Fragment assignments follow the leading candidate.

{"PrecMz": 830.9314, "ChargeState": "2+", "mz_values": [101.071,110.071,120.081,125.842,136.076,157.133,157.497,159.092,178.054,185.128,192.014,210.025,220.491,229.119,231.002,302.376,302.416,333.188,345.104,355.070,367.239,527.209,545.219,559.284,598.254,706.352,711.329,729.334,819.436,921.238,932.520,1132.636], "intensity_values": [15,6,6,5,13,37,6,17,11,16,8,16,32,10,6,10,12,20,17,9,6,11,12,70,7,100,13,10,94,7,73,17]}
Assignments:
120.081  imm F
157.133  a2
185.128  b2
229.119  LD internal
333.188  y3
345.104  DGGD internal
559.284  y5
706.352  y6
711.329  b8-H2O
819.436  y7
932.520  y8
1132.636  y10
Suggested sequence: ALDGGDSLIIFPEGTR (0.70); or ALDGGDSLILFPEGTR (0.20)
These differ only by I and L, which have the same mass.
Neutral mass: 1659.848 Da

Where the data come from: Proteins were cut into peptides with trypsin. Data acquired on Orbitrap Fusion. Fragments with a clear isotope pattern were recalculated as singly charged ions.